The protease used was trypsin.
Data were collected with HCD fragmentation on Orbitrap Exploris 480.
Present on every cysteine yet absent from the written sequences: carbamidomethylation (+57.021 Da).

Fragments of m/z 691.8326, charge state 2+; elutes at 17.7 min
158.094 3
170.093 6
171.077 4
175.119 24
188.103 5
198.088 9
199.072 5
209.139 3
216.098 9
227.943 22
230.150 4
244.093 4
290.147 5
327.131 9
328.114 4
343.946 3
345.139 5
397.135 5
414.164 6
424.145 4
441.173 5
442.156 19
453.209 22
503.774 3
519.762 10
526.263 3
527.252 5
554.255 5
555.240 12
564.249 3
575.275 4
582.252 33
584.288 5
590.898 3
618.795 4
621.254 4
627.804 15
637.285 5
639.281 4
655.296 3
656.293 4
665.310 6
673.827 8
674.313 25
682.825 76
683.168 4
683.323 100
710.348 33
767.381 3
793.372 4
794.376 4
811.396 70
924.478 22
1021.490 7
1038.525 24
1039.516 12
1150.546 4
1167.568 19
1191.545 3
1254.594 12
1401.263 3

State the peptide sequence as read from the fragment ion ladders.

Precursor (2+) at m/z 691.8326: neutral mass 1381.651 Da.

We read the y series from the C-terminus, starting from water plus a proton (19.018):
y1 175.119: +156.101 = R
y2 290.147: +115.028 = D
y3 453.209: +163.062 = Y
y4 582.252: +129.043 = E
y5 710.348: +128.096 = K
y6 811.396: +101.048 = T
y7 924.478: +113.082 = L/I
y8 1038.525: +114.047 = N
y9 1167.568: +129.043 = E
y10 1254.594: +87.026 = S
Difference between MH+ and the last y ion: 128.06 = Q

b ions in order from the N-terminus, measured from a proton (1.007):
b2 216.098: +215.091 = a gap (could be N + T, or Q + S, in either order)
b3 345.139: +129.041 = E

We match the spectrum to QSENLTKEYDR, calculated mass 1381.647 Da. The mass differences alone cannot distinguish L from I.

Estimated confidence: 0.99
Ion assignments:
  175.119 y1
  290.147 y2
  453.209 y3
  582.252 y4
  710.348 y5
  811.396 y6
  924.478 y7
  1038.525 y8
  519.762 y8 2+
  1167.568 y9
  584.288 y9 2+
  1254.594 y10
  627.804 y10 2+
  216.098 b2
  345.139 b3
  158.094 y1-NH3
  564.249 y4-H2O
  793.372 y6-H2O
  794.376 y6-NH3
  1021.490 y8-NH3
  1150.546 y9-NH3
  575.275 y9-H2O 2+
  618.795 y10-H2O 2+
  198.088 b2-H2O
  199.072 b2-NH3
  327.131 b3-H2O
  328.114 b3-NH3
  441.173 b4-H2O
  442.156 b4-NH3
  554.255 b5-H2O
  555.240 b5-NH3
  655.296 b6-H2O
  656.293 b6-NH3
  188.103 a2
  682.825 prec-H2O 2+
  683.323 prec-NH3 2+
  230.150 int(TK)
  244.093 int(EN)